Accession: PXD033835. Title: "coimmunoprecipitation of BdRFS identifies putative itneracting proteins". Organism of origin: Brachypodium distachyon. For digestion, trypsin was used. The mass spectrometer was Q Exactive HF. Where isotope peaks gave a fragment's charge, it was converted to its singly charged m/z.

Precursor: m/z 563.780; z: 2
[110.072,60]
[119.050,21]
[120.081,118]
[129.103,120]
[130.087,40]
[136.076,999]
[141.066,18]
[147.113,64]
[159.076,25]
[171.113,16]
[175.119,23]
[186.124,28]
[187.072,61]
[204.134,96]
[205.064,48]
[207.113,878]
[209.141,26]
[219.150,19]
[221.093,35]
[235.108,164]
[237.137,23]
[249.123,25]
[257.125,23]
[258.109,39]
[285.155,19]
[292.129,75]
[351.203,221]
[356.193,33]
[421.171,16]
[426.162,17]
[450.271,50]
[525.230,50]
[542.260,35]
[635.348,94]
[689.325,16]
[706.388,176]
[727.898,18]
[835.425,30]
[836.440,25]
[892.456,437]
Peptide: AYGEAANVFGK (prob. 0.99)
Monoisotopic mass: 1125.5455 Da; Share of listed intensity explained: 90%; Backbone bonds with an ion: 8 of 10; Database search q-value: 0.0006; Protein: 23 kDa subunit of oxygen evolving system of photosystem II (LOC100827919, I1H3Y8); Location: 69-79; Specificity: one end was not made by the enzyme
Marked peaks: imm(Y) 136.076, a2+ 207.113, y9+ 892.456, y3+ 351.203, y7+ 706.388, b2+ 235.108, y1-H2O+ 129.103, imm(F) 120.081, y2+ 204.134, y6+ 635.348, b3+ 292.129, y1+ 147.113, internal-GE 187.072, y4+ 450.271, y1-NH3+ 130.087, internal-GEA 258.109, internal-YG 221.093, internal-AANV 356.193, y8+ 835.425, y2-H2O+ 186.124, internal-GE-CO 159.076, internal-AAN 257.125, internal-ANV 285.155, b4+ 421.171